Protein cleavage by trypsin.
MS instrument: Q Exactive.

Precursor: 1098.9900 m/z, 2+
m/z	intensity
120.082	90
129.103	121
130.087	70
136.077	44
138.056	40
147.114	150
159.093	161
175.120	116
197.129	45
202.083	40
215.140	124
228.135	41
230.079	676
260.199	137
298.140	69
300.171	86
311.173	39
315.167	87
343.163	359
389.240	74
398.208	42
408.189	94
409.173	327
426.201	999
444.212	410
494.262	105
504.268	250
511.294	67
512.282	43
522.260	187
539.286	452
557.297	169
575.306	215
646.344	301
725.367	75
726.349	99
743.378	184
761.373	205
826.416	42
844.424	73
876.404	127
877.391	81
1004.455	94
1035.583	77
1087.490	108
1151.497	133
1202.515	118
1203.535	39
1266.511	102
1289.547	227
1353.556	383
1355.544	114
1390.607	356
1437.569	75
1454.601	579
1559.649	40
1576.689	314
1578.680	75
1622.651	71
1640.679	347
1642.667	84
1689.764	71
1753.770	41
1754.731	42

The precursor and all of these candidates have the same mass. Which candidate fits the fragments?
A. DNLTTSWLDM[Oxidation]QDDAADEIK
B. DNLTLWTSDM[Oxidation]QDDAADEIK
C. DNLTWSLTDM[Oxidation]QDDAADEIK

Option B, DNLTLWTSDM[Oxidation]QDDAADEIK. The b and y ion matches total 17 for A, 22 for B and 17 for C.

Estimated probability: 99%
Peak labels: 129.103: y1-H2O; 130.087: y1-NH3; 147.114: y1; 159.093: W immonium; 197.129: int LT-H2O; 202.083: a2; 215.140: int LT; 228.135: int NL; 230.079: b2; 260.199: y2; 300.171: int LW; 315.167: a3; 343.163: b3; 389.240: y3; 426.201: b4-H2O; 444.212: b4; 504.268: y4; 539.286: b5-H2O; 557.297: b5; 575.306: y5; 646.344: y6; 725.367: b6-H2O; 726.349: b6-NH3; 743.378: b6; 761.373: y7; 826.416: b7-H2O; 844.424: b7; 876.404: y8; 877.391: y15++; 1004.455: y9; 1087.490: y10-CH4SO; 1151.497: y10; 1266.511: y11; 1353.556: y12; 1390.607: y13-CH4SO; 1437.569: y13-NH3; 1454.601: y13; 1576.689: y14-CH4SO; 1640.679: y14; 1689.764: y15-CH4SO; 1753.770: y15